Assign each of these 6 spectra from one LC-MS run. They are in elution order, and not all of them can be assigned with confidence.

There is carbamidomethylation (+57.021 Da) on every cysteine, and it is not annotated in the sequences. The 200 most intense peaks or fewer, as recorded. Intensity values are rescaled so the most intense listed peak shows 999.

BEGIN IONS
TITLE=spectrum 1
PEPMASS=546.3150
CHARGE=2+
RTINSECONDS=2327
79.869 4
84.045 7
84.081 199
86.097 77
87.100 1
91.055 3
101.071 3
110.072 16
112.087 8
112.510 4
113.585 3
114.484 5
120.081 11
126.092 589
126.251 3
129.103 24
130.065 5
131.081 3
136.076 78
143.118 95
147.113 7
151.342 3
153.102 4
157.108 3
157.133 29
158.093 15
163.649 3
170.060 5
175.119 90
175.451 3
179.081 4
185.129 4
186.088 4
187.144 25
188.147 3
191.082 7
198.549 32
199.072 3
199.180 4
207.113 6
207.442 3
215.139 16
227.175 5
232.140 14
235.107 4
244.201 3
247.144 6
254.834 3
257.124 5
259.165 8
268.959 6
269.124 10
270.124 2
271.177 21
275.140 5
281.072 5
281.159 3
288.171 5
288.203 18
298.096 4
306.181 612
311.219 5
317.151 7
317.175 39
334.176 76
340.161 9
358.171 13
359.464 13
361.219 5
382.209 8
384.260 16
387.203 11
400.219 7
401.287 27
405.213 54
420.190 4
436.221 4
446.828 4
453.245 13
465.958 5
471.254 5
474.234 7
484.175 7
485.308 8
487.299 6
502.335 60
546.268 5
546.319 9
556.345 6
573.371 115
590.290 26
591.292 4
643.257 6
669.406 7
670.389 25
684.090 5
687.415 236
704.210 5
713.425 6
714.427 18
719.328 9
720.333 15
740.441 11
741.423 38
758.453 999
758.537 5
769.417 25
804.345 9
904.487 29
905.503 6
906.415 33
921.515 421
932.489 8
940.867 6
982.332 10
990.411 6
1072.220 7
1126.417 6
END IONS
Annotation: 175.119 y1+ +R, 288.203 y2+ +L, 401.287 y3+ +L, 502.335 y4+ +T, 573.371 y5+ +A, 687.415 y6+ +N, 758.453 y7+ +A, 921.515 y8+ +Y, 334.176 b2+ +[+42.0106]-KY, 405.213 b3+ +A, 590.290 b5+ +NA, 157.108 y1-H2O+, 158.093 y1-NH3+, 271.177 y2-NH3+, 384.260 y3-NH3+, 485.308 y4-NH3+, 556.345 y5-NH3+, 669.406 y6-H2O+, 670.389 y6-NH3+, 740.441 y7-H2O+, 741.423 y7-NH3+, 904.487 y8-NH3+, 317.151 b2-NH3+, 387.203 b3-H2O+, 143.118 a1+, 306.181 a2+, 186.088 int. AN, 187.144 int. TL-CO, 199.180 int. LL-CO, 207.113 int. YA-CO, 215.139 int. TL, 227.175 int. LL, 235.107 int. YA, 257.124 int. ANA, 358.171 int. ANAT, 400.219 int. NATL, 420.190 int. YANA, 84.081 imm. K-NH3, 86.097 imm. L/I, 112.087 imm. R-NH3, 136.076 imm. Y, 87.100 imm. L/I 13C, 188.147 int. TL-CO 13C, 591.292 b5+ 13C
Top hit: [+42.0106]-KYANATLLR
Match confidence: likely
Lower-ranked matches: K[+42.0106]YANATLLR (unlikely)

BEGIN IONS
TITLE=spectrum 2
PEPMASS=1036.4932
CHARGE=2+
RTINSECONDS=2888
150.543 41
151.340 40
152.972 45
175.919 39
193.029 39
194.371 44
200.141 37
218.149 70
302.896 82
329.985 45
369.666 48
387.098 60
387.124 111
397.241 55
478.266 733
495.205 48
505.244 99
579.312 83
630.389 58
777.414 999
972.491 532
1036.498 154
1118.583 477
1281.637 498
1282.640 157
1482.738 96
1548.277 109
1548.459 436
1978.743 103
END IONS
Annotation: 218.149 y2+ +AK, 478.266 y4+ +PY, 579.312 y5+ +T, 777.414 y7+ +PT, 1118.583 y11+, 1281.637 y12+ +Y, 200.141 y2-H2O+, 1282.640 y12+ 13C
Top hit: NATGCSSIYGGNLPTTPYAK
Match confidence: probable
Modified residues: only the fixed ones
Explained intensity: 57%
Peptide ends: one end was not made by the enzyme

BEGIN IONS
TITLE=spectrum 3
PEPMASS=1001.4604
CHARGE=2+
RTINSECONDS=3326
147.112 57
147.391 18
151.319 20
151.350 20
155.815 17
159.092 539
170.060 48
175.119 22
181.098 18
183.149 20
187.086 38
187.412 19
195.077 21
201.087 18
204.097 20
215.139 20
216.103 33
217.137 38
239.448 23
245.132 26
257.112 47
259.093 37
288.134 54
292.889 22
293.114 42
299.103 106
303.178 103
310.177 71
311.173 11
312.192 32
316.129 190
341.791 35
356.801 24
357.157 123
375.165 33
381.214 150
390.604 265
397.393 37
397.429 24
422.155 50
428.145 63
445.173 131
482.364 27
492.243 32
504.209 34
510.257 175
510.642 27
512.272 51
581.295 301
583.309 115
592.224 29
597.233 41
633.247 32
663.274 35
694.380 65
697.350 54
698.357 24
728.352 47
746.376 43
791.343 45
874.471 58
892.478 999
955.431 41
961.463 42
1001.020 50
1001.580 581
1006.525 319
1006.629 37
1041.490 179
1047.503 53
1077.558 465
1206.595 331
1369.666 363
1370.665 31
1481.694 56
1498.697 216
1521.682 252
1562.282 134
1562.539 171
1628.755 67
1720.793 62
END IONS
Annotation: 147.112 y1+ +K, 310.177 y2+ +Y, 381.214 y3+ +A, 510.257 y4+ +E, 581.295 y5+ +A, 694.380 y6+ +L, 892.478 y8+ +PT, 1006.525 y9+ +N, 1077.558 y10+ +A, 1206.595 y11+ +E, 1369.666 y12+ +Y, 1498.697 y13+ +E, 375.165 b3+ +STW, 504.209 b4+ +E, 633.247 b5+ +E, 492.243 y4-H2O+, 874.471 y8-H2O+, 1481.694 y13-NH3+, 357.157 b3-H2O+, 201.087 int. EA, 215.139 int. TL, 259.093 int. EE, 288.134 int. TW, 293.114 int. EY, 312.192 int. PTL, 316.129 int. WE, 422.155 int. EEY, 445.173 int. WEE, 512.272 int. PTLAE, 583.309 int. PTLAEA, 159.092 imm. W, 1370.665 y12+ 13C
Top hit: STWEEYEANPTLAEAYK
Match confidence: confident
Modified residues: none
Explained intensity: 62%
Peptide ends: one end was not made by the enzyme

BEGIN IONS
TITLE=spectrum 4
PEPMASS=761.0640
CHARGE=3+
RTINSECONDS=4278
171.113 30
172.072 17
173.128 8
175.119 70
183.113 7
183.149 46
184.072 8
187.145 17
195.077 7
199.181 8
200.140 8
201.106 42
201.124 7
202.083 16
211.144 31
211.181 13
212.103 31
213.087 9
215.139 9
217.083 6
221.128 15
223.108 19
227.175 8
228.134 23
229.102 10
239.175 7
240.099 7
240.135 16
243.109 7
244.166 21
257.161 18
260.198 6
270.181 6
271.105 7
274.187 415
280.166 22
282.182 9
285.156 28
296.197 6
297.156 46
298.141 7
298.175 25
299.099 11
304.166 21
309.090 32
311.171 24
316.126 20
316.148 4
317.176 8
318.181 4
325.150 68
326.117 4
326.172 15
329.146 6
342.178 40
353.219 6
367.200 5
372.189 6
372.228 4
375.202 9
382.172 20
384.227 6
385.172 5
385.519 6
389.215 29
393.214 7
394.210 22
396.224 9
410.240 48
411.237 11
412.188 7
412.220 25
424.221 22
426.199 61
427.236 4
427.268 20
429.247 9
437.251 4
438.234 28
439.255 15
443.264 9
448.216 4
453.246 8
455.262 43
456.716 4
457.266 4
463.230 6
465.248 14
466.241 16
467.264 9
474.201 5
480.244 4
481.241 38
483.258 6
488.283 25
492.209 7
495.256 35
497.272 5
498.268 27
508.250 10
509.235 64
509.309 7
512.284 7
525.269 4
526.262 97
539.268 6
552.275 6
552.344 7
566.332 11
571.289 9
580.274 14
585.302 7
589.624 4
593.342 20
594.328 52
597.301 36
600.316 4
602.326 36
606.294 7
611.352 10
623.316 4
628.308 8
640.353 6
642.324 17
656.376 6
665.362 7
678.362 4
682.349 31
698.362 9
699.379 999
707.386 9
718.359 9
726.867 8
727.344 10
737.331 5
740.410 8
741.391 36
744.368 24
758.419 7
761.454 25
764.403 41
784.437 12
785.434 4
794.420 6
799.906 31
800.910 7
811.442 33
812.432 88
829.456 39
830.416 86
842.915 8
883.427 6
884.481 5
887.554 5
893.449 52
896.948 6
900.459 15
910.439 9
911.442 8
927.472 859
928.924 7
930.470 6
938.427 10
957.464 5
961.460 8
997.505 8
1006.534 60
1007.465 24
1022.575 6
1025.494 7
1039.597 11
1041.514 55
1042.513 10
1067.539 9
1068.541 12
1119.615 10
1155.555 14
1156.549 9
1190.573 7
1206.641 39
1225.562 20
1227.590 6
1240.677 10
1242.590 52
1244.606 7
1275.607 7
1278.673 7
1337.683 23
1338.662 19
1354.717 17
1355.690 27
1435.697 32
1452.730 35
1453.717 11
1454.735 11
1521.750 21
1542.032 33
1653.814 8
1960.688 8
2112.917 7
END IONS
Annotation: nothing assigned
Top hit: none found

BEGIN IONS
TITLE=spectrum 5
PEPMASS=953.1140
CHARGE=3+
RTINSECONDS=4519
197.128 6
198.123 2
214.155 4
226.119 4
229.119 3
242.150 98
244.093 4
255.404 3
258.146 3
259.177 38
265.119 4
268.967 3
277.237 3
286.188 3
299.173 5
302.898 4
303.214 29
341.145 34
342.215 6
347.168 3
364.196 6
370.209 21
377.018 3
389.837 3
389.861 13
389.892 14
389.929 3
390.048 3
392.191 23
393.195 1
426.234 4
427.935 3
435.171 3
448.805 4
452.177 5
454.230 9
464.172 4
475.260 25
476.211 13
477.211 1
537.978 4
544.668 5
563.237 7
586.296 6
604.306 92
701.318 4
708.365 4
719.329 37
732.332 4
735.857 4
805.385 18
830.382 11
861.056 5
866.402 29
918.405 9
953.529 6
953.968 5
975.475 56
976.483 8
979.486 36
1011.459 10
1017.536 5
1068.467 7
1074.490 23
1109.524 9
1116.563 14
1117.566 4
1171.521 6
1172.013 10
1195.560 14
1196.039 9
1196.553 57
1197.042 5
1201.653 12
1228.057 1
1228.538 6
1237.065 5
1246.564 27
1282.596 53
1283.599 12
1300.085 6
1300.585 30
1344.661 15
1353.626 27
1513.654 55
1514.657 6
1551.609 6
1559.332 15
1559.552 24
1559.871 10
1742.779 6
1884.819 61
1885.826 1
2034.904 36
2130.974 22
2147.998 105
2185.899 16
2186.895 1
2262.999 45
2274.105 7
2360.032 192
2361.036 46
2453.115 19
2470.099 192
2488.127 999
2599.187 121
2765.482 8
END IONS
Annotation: 303.214 y2+ +RK, 475.260 y4+ +GD, 604.306 y5+ +E, 719.329 y6+ +D, 866.402 y7+ +F, 979.486 y8+ +L, 1195.560 y10+ +SE, 1282.596 y11+ +S, 1353.626 y12+ +A, 1513.654 y13+ +C, 2034.904 y18+, 2147.998 y19+ +I, 1074.490 y19++, 2262.999 y20+ +D, 1196.039 y22++ +GA, 2488.127 y23+ +P, 242.150 b3+ +AGL, 370.209 b4+ +Q, 1344.661 b14+, 286.188 y2-NH3+, 586.296 y5-H2O+, 701.318 y6-H2O+, 2130.974 y19-NH3+, 2470.099 y23-H2O+, 2599.187 y24-NH3+, 1300.085 y24-NH3++, 214.155 a3+, 342.215 a4+, 198.123 int. QP-CO, 226.119 int. QP, 229.119 int. DI, 244.093 int. GAD, 299.173 int. GLQ, 341.145 int. PGAD, 454.230 int. PGADI, 1283.599 y11+ 13C, 1514.657 y13+ 13C
Top hit: AGLQPGADISIALDCASSELFDEGDRK plus a sodium ion in place of a proton (+21.982 Da), site not determined
Match confidence: probable

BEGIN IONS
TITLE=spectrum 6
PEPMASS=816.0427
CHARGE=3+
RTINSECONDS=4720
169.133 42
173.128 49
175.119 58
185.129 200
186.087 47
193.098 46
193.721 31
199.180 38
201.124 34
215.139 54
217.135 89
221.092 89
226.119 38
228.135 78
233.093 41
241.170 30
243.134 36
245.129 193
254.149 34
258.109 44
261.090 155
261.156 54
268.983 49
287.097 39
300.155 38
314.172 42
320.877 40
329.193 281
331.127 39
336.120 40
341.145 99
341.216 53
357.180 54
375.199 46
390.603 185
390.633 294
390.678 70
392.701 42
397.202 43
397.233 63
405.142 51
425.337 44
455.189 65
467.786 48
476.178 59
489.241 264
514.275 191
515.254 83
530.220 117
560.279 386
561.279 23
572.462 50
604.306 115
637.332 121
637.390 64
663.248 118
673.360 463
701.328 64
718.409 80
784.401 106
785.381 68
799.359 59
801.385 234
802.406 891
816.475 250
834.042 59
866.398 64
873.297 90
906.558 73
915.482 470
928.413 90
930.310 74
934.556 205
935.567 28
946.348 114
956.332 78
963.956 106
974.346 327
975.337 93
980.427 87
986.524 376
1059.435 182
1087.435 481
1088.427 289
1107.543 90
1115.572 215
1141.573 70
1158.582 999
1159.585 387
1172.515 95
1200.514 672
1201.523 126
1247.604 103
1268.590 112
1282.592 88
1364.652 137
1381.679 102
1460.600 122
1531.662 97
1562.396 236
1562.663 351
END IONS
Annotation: 261.156 y2+ +NK, 375.199 y3+ +N, 489.241 y4+ +N, 245.129 y4++, 560.279 y5+ +A, 673.360 y6+ +L, 802.406 y7+ +E, 915.482 y8+ +I, 986.524 y9+ +A, 1115.572 y10+ +E, 221.092 b2+ +YG, 336.120 b3+ +D, 873.297 b8+, 974.346 b9+ +T, 1087.435 b10+ +I, 1200.514 b11+ +I, 1460.600 b13+ +ME, 784.401 y7-H2O+, 785.381 y7-NH3+, 392.701 y7-H2O++, 956.332 b9-H2O+, 193.098 a2+, 946.348 a9+, 1059.435 a10+, 1172.515 a11+, 185.129 int. AI, 186.087 int. NA, 215.139 int. TI, 233.093 int. ME-CO, 243.134 int. IE, 261.090 int. ME, 287.097 int. GDN, 314.172 int. EAI, 561.279 y5+ 13C, 1201.523 b11+ 13C
Top hit: YGDNATDNTIIMEAIELANNNK with a sodium ion in place of a proton (+21.982 Da) (unlocalised)
Match confidence: probable

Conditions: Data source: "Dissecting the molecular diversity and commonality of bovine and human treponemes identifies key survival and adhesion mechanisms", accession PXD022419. Conditions of this sample: organism: Treponema phagedenis; material: cell pellet. Protease for the digest: trypsin. Note that the instrument was Q Exactive.